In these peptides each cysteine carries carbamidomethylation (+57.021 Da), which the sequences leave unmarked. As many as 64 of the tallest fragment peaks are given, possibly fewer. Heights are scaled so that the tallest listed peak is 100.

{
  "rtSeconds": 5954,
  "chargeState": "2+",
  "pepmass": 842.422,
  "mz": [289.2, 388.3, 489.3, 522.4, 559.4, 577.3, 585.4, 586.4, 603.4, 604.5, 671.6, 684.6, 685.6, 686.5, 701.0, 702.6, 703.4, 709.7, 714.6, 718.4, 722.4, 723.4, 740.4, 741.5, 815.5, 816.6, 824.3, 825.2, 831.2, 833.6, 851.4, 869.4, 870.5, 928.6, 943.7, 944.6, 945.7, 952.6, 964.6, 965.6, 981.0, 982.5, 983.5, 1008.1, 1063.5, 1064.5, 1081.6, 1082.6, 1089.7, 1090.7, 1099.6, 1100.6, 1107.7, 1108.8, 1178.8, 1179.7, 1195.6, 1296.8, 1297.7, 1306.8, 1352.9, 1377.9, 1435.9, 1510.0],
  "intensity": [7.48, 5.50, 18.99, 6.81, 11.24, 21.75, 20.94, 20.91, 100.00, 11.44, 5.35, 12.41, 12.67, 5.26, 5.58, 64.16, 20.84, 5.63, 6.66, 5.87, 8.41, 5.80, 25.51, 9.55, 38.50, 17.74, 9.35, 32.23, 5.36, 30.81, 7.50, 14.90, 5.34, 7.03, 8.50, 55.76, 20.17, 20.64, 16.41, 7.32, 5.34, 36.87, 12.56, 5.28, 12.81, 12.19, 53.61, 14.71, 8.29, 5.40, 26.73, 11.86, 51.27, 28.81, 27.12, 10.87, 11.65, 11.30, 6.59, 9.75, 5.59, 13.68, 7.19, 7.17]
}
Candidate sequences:
* TFEQAYEIVNTVNR (0.99)
Modifications: none | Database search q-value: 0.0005 | From protein: Inosose isomerase (iolI, P42419) | Organism: Bacillus subtilis
Peak annotations:
603.4	y5
702.6	y6
944.6	y8
1081.6	b9
1107.7	y9
815.5	y7
982.5	b8
833.6	prec-H2O++
1108.8	y9 M+1
1178.8	y10
740.4	b6
577.3	b5
585.4	y5-H2O
703.4	y6 M+1
945.7	y8 M+1
489.3	y4
816.6	y7 M+1
964.6	b8-H2O
869.4	b7
1082.6	b9 M+1
1063.5	b9-H2O
983.5	b8 M+1
1195.6	b10
604.5	y5 M+1
1296.8	b11
559.4	b5-H2O
1179.7	y10 M+1
1306.8	y11
741.5	b6 M+1
722.4	b6-H2O
1089.7	y9-H2O
851.4	b7-H2O
289.2	y2
1435.9	y12
1297.7	b11 M+1
718.4	y12++
388.3	y3
1090.7	y9-H2O M+1
870.5	b7 M+1

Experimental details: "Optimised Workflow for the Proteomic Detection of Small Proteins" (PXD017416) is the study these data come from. Material from Bacillus subtilis subsp. subtilis str. 168 was analysed. Recorded for this sample: strain: 168 trp+; material: cells; extract: trypsin digest; method: LTQ Orbitrap Elite, CID. Enzyme used for proteolysis: trypsin. MS/MS fragmentation: CID. The fragment scans are low resolution (about ±0.5 m/z).